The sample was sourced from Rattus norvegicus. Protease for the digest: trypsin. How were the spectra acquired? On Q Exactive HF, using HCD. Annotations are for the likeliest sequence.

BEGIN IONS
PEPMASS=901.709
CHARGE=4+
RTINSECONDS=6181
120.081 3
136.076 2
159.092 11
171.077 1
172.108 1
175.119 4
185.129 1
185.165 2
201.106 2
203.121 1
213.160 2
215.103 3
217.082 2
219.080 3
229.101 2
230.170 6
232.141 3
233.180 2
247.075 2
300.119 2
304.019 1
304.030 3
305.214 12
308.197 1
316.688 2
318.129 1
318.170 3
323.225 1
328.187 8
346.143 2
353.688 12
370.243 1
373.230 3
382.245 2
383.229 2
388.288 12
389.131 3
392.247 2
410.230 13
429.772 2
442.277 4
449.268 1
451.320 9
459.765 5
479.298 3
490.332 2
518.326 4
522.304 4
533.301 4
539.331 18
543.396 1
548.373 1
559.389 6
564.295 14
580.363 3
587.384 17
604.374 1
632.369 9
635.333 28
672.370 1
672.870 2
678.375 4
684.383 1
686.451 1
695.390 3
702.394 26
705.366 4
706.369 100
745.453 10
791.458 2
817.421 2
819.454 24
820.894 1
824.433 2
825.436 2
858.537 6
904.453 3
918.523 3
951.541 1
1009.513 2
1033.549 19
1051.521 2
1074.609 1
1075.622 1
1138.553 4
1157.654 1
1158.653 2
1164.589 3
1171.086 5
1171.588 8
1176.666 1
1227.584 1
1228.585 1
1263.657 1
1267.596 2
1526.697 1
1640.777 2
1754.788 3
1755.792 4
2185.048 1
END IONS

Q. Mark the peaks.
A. {"b5": 706.369, "b4": 635.333, "y6": 702.394, "b6": 819.454, "b8": 1033.549, "y5": 539.331, "int(PGK[TMTpro])": 587.384, "b3": 564.295, "intact tag": 305.214, "y18^2 isotope": 1171.588, "int(IVD)": 328.187, "y18^2": 1171.086, "y4": 442.277, "y15 isotope": 1755.792, "y1": 175.119, "a5": 678.375, "y5-NH3": 522.304, "y10": 1138.553, "y15": 1754.788, "int(PMC[Carbamidomethyl])": 389.131, "int(VD)": 215.103, "b9": 1164.589, "int(DM-CO)": 219.080, "y8": 904.453, "y2": 232.141, "imm F": 120.081, "b7": 918.523, "b1": 392.247, "int(IV-CO)": 185.165, "imm Y": 136.076, "int(GK[TMTpro])": 490.332, "int(IV)": 213.160, "y11": 1267.596, "a6": 791.458, "y7": 817.421, "int(PM)": 229.101, "int(ES)": 217.082, "int(PM-CO)": 201.106, "int(DM)": 247.075, "y9": 1051.521, "int(VDM)": 346.143, "int(VPGK[TMTpro])": 686.451, "y13": 1526.697, "int(PPL)": 308.197, "int(AI)": 185.129, "b2": 449.268, "b10": 1263.657}

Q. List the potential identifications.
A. [TMTpro]-SGDAAIVDMVPGK[TMTpro]PMC[Carbamidomethyl]VESFSDYPPLGR
Estimated confidence: 99%
Next best: none
Another precursor seems to contribute: [TMTpro]-GGNVLITDTWISMGQEDEK[TMTpro] [z=3] - y1 451.320, b3 533.301, y2 580.363, b4 632.369, y3 695.390, b5 745.453, y4 824.433, b6 858.537, y6 1009.513, b8 1074.609, y8 1227.584